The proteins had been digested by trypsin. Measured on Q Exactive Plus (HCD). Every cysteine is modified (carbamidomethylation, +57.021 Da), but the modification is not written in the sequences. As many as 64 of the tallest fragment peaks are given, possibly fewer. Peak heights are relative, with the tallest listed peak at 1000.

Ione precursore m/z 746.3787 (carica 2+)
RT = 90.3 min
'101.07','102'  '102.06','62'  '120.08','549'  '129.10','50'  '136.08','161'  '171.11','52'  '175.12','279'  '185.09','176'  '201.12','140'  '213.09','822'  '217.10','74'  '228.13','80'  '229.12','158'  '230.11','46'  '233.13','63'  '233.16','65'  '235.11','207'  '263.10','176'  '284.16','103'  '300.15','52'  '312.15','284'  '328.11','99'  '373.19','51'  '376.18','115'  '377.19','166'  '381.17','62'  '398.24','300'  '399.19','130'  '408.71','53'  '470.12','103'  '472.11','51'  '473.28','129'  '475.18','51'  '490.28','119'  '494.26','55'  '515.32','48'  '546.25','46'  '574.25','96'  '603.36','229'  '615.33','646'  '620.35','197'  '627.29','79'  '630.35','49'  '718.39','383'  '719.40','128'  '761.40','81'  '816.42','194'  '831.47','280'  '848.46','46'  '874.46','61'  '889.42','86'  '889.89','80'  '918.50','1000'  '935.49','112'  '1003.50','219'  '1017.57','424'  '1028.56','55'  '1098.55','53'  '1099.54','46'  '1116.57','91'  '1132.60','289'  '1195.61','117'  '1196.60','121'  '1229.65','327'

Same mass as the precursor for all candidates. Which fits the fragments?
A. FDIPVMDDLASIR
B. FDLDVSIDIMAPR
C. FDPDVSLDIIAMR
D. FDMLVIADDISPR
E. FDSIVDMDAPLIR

Result: C, FDPDVSLDIIAMR. A count of matched b and y ions gives 6 for A, 6 for B, 14 for C, 4 for D and 4 for E.

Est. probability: 99%
Assigned peaks: 918.50: y8; 213.09: DP internal; 615.33: y11 2+; 120.08: immonium F; 1017.57: y9; 718.39: y6; 1229.65: y11; 1132.60: y10; 312.15: PDV internal; 831.47: y7; 175.12: y1; 603.36: y5; 235.11: a2; 185.09: DP-CO internal; 263.10: b2; 377.19: y3; 229.12: LD internal; 201.12: SL internal; 399.19: PDVS internal; 490.28: y4; 328.11: DPD internal; 574.25: b5; 627.29: PDVSLD internal; 475.18: b4; 546.25: a5